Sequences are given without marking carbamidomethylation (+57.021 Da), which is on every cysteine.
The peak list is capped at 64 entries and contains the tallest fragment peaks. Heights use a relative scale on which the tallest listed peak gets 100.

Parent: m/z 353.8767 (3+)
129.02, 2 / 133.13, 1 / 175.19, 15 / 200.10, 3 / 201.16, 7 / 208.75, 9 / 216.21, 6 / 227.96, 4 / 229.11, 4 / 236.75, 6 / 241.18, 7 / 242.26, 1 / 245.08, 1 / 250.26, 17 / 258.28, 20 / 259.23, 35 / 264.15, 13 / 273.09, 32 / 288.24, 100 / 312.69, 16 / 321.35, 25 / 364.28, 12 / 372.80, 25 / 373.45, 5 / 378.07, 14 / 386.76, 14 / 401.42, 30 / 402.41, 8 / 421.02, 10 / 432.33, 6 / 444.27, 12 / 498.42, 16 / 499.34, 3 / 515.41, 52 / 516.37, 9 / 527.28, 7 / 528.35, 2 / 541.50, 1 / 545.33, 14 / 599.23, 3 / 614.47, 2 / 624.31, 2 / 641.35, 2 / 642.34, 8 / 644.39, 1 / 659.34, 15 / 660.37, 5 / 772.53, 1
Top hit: SKDITNILR
Conf.: 0.98
Modifications: none
Calculated monoisotopic mass: 1058.6084 Da
Error: -0.1 ppm
Matched intensity: 66%
Backbone bonds with an ion: 6 of 8
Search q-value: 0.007
Neutral mass: 1058.608 Da
Labelled peaks: 288.24 y2, 515.41 y4, 273.09 b5^2, 401.42 y3, 321.35 b6-18^2, 258.28 y4^2, 659.34 b6, 175.19 y1, 386.76 b7^2, 545.33 b5, 264.15 b5-18^2, 444.27 b4, 516.37 y4 M+1, 642.34 b6-17, 402.41 y3 M+1, 201.16 y3^2, 527.28 b5-18, 216.21 b2, 660.37 b6 M+1, 641.35 b6-18, 528.35 b5-18 M+1, 772.53 b7

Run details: Taxonomy: Bacillus subtilis subsp. subtilis str. 168. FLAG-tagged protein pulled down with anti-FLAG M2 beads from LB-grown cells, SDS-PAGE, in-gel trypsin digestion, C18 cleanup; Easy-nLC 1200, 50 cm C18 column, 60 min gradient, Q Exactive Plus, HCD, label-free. Proteolysis was carried out with trypsin. Measured on Q Exactive Plus. Low-resolution MS/MS; allow 0.5 m/z on fragment masses.